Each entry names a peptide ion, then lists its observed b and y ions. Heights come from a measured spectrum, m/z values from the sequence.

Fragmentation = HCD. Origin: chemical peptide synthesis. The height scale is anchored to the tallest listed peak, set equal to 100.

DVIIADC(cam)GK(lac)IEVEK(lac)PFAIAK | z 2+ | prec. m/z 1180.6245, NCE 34
```
147.1128	24 "y1"
215.1026	89 "b2"
218.1499	30 "y2"
328.1867	100 "b3"
331.2340	14 "y3"
402.2711	18 "y4"
441.2708	27 "b4"
512.3079	11 "b5"
646.3923	90 "y6"
846.5084	16 "y7"
975.5510	23 "y8"
1044.5031	17 "b9"
1074.6194	12 "y9"
1203.6620	26 "y10"
1316.7460	18 "y11"
1573.8835	9 "y13"
```

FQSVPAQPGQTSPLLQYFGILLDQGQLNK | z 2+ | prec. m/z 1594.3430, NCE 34
```
147.1128	5 "y1"
261.1557	31 "y2"
276.1343	100 "b2"
363.1663	47 "b3"
374.2398	25 "y3"
462.2347	11 "b4"
502.2984	12 "y4"
559.3198	43 "y5"
687.3784	68 "y6"
758.3832	8 "b7"
802.4053	73 "y7"
915.4894	47 "y8"
1028.5735	92 "y9"
1198.6790	56 "y11"
1215.6550	8 "y22++"
1345.7474	39 "y12"
1508.8108	31 "y13"
1636.8694	16 "y14"
1749.9534	14 "y15"
1960.0902	16 "y17"
```

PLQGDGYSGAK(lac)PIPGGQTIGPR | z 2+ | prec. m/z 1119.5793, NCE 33
```
175.1190	5 "y1"
211.1441	7 "b2"
272.1717	7 "y2"
329.1932	8 "y3"
339.2027	10 "b3"
396.2242	4 "b4"
442.2773	3 "y4"
511.2511	11 "b5"
543.3250	3 "y5"
728.4050	4 "y7"
731.3359	3 "b7"
785.4265	3 "y8"
818.3679	5 "b8"
882.4792	82 "y9"
946.4265	4 "b10"
1092.6160	100 "y11"
1146.5426	6 "b11"
1292.7321	19 "y12"
1363.7692	9 "y13"
1420.7906	15 "y14"
1507.8228	19 "y15"
1670.8860	3 "y16"
1727.9075	10 "y17"
1899.9559	8 "y19"
```

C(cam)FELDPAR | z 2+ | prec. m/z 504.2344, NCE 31
```
175.1190	37 "y1"
246.1561	6 "y2"
308.1064	21 "b2"
343.2088	100 "y3"
424.2191	3 "y7++"
437.1489	22 "b3"
458.2358	20 "y4"
550.2330	1 "b4"
571.3198	29 "y5"
665.2599	1 "b5"
700.3624	51 "y6"
847.4308	17 "y7"
```

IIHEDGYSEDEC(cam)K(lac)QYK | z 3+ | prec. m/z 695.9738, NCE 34
```
147.1128	100 "y1"
227.1754	8 "b2"
310.1761	63 "y2"
364.2343	34 "b3"
438.2347	27 "y3"
580.2487	9 "b10++"
608.3038	22 "b5"
638.3508	54 "y4"
665.3253	52 "b6"
828.3887	57 "b7"
915.4207	13 "b8"
1044.4633	29 "b9"
1159.4902	24 "b10"
```

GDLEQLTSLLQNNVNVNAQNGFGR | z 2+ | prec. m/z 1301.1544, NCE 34
```
175.1190	100 "y1"
232.1404	36 "y2"
286.1397	56 "b3"
436.2303	35 "y4"
543.2409	22 "b5"
550.2732	35 "y5"
678.3318	47 "y6"
749.3689	30 "y7"
863.4119	67 "y8"
962.4802	31 "y9"
1076.5232	95 "y10"
1175.5916	50 "y11"
1289.6345	48 "y12"
1403.6775	74 "y13"
1531.7361	46 "y14"
1644.8201	71 "y15"
1844.9362	41 "y17"
```